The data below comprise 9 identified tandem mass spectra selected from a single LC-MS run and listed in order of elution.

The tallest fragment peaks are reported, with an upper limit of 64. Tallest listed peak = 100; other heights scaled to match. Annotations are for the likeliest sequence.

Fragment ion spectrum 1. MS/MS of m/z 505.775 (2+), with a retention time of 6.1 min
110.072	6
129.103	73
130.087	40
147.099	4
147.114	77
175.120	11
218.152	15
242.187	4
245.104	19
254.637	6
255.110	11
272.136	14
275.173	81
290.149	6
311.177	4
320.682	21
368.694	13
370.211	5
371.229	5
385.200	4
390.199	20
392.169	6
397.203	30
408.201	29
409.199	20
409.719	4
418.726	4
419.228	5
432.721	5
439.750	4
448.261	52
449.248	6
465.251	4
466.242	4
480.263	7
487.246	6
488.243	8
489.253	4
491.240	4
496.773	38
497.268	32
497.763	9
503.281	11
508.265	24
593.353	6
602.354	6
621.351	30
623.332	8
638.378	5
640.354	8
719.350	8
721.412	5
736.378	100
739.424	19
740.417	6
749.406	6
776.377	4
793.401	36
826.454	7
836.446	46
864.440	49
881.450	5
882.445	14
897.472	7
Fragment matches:
y1: 147.114
y2: 218.152
y3: 275.173
y4: 390.199
y5: 503.281
y6: 602.354
y7++: 370.211
y8++: 448.261
b2: 272.136
b3: 409.199
b4: 508.265
b4++: 254.637
b5: 621.351
b5++: 311.177
b6: 736.378
b6++: 368.694
b7: 793.401
b7++: 397.203
b8: 864.440
b8++: 432.721
y1-H2O: 129.103
y1-NH3: 130.087
y7-H2O: 721.412
y8-NH3++: 439.750
b2-NH3: 255.110
b3-NH3: 392.169
b4-NH3: 491.240
b6-NH3: 719.350
b7-NH3: 776.377
a5: 593.353
a8: 836.446
parent-H2O++: 496.773
parent-NH3++: 497.268
int(HVLD): 465.251
imm(H): 110.072
Possible peptides:
1. DRHVLDGAK, probability 99%

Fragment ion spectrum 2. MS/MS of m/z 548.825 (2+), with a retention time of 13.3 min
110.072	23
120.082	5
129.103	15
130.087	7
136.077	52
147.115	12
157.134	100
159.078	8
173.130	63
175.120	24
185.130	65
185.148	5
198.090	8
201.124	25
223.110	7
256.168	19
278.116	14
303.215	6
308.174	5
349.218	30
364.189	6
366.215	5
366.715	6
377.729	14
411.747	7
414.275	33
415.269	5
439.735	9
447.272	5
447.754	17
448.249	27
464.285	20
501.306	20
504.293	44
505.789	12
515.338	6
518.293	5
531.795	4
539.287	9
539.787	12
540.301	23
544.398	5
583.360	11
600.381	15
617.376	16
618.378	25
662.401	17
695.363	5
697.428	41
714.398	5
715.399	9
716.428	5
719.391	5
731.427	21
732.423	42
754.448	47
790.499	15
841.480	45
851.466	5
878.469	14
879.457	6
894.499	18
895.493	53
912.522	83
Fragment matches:
y1: 147.115
y4: 414.275
y5: 501.306
y6: 600.381
y7: 697.428
y7++: 349.218
y8: 754.448
y8++: 377.729
y9: 841.480
y10: 912.522
b2: 185.130
b3: 256.168
b10: 851.466
y1-H2O: 129.103
y1-NH3: 130.087
y10-H2O: 894.499
y10-NH3: 895.493
y10-H2O++: 447.754
y10-NH3++: 448.249
a2: 157.134
int(AS): 159.078
Possible peptides:
1. AIASGPVSPAVK, probability 99%

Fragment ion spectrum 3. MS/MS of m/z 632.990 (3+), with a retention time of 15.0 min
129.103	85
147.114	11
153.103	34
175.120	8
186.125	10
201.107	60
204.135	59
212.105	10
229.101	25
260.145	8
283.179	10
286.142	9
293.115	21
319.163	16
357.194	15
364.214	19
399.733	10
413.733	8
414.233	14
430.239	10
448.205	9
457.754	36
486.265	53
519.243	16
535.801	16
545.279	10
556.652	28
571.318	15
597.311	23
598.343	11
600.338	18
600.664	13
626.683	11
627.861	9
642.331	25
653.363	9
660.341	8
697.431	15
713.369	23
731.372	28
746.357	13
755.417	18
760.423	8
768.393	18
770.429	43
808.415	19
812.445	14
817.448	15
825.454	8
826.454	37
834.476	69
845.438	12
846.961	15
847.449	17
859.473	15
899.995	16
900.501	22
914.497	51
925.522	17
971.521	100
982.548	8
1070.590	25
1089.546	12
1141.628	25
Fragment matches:
y1: 147.114
y7: 746.357
y8: 845.438
y10: 1089.546
y10++: 545.279
b6: 597.311
b8: 808.415
y1-H2O: 129.103
Possible peptides:
1. SRPAGQPNPFVAYNGGHK, probability 90%

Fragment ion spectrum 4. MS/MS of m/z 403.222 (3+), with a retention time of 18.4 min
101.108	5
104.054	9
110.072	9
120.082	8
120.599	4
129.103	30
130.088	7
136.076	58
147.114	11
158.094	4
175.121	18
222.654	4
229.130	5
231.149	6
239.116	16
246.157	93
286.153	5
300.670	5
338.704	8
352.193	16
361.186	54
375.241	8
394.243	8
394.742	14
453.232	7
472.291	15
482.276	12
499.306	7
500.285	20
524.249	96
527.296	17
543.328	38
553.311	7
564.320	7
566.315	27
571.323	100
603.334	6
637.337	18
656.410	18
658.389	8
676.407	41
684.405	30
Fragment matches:
y1: 175.121
y2: 246.157
y3: 361.186
y4: 524.249
y5: 637.337
b2: 286.153
b4: 500.285
b5: 571.323
b6: 684.405
y1-NH3: 158.094
y2-NH3: 229.130
b4-H2O: 482.276
b5-H2O: 553.311
a4: 472.291
a5: 543.328
a6: 656.410
imm(Y): 136.076
Possible peptides:
1. ERLTALYDAR, probability 99%

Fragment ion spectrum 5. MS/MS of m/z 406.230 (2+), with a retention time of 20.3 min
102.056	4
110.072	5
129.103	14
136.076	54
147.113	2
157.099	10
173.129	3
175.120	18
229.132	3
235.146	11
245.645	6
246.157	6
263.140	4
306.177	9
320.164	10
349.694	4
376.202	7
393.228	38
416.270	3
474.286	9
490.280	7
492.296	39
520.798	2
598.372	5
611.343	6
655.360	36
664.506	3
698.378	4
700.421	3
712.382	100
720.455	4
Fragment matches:
y1: 175.120
y2: 246.157
y3: 393.228
y4: 492.296
y5: 655.360
y6: 712.382
b2: 157.099
b3: 320.164
y2-NH3: 229.132
y3-NH3: 376.202
y4-H2O: 474.286
a2: 129.103
int(YV-CO): 235.146
int(YV): 263.140
imm(Y): 136.076
Possible peptides:
1. VGYVFAR, probability 99%

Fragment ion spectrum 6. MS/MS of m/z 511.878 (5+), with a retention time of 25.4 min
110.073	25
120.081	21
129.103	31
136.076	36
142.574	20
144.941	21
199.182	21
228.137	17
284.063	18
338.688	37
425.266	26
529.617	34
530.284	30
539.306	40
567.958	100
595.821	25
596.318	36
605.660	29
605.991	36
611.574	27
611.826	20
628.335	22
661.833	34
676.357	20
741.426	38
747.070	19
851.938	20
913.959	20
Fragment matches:
y3: 425.266
y4: 539.306
y5: 676.357
y5++: 338.688
y13+++: 529.617
y14+++: 567.958
y15+++: 605.660
b6: 628.335
b7: 741.426
imm(H): 110.073
y15+++ isotope: 605.991
Possible peptides:
1. IDKAEALIDWTRPAAEVHNHIR, probability 90%

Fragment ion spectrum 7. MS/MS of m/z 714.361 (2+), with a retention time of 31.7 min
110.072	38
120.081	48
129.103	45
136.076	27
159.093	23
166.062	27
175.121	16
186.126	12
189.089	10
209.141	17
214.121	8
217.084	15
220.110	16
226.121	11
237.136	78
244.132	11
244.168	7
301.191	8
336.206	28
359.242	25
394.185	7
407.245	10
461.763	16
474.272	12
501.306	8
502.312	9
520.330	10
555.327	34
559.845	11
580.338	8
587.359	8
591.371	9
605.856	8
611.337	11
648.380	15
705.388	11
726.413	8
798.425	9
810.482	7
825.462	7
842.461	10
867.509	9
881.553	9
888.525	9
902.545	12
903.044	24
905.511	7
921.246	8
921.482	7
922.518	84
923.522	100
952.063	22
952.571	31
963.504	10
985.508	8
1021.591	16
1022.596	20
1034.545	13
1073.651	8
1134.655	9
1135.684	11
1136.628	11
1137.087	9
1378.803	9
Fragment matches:
y1: 175.121
y8: 963.504
y9: 1034.545
b3: 394.185
imm(F): 120.081
Possible peptides:
1. M[+15.9949]FVADLMTSQLR, probability 90%

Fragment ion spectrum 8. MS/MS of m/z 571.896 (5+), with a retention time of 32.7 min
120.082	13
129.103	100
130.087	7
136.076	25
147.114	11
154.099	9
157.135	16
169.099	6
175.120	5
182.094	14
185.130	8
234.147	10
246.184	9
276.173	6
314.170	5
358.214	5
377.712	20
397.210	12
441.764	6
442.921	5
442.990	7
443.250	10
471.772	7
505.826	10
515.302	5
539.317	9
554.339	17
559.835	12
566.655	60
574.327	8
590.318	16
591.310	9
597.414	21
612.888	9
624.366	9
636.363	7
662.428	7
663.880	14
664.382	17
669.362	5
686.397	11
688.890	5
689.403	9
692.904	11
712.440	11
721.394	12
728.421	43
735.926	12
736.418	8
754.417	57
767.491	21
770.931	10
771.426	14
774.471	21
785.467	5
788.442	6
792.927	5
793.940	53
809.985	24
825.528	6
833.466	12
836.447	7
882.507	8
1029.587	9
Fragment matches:
y1: 175.120
y5: 574.327
y7: 788.442
y9: 1029.587
y9++: 515.302
y12++: 663.880
y12+++: 442.921
y13++: 721.394
y14++: 770.931
y15++: 836.447
b2: 185.130
b3: 314.170
b5: 590.318
a2: 157.135
imm(Y): 136.076
y12++ isotope: 664.382
y14++ isotope: 771.426
Possible peptides:
1. ALEYLGYYNPMVDPAEIKVDGDKVR, probability 90%
Looks chimeric with: KMALELFKPFIYSK (3+), giving y1 147.114, y2 234.147, y3 397.210, b6 686.397, y6 754.417, b7 833.466

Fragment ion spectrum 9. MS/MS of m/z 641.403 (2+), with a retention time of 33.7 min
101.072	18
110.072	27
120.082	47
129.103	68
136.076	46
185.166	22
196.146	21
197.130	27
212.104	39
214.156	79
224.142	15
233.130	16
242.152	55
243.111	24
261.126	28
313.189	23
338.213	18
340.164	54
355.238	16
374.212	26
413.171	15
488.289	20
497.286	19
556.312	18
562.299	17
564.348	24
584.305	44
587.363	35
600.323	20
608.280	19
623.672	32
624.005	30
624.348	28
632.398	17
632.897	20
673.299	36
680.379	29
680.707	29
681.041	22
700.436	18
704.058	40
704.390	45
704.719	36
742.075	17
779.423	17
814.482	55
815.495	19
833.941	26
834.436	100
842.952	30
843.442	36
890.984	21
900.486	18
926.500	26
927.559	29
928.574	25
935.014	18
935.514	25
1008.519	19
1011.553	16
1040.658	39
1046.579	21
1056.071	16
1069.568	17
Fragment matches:
y5: 488.289
y6: 587.363
y7: 700.436
y8: 814.482
y9: 927.559
y10: 1040.658
b2: 242.152
b3: 355.238
y1-H2O: 129.103
b2-H2O: 224.142
b3-NH3: 338.213
b5-H2O: 564.348
a1: 101.072
a2: 214.156
parent-H2O++: 632.398
parent-NH3++: 632.897
int(GNA): 243.111
Possible peptides:
1. QILLNLVGNAVK, probability 99%

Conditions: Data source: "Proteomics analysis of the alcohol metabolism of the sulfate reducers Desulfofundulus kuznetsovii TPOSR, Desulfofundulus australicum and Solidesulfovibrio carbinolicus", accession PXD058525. Label-free proteomics of sulfate-reducing bacteria grown on different alcohols as electron donors, with lactate as a non-alcohol control, to identify the alcohol dehydrogenases and aldehyde oxidoreductases used. Desulfofundulus kuznetsovii TPOSR was grown on methanol, ethanol, propanediols, butanol, pentanol and heptanol, with and without cobalt and vitamin B12. Desulfofundulus australicum and Solidesulfovibrio carbinolicus were grown on methanol, ethanol and lactate, in biological triplicates. Conditions of this sample: material: cells; genotype: wild type; treatment: electron donor: ethanol; dose: 20 mM; medium: sulfate basal medium with cobalt and vitamin B12; time: mid-exponential phase. Peptides were produced with trypsin as the protease. MS instrument: Orbitrap Exploris 480 | fragmentation: HCD.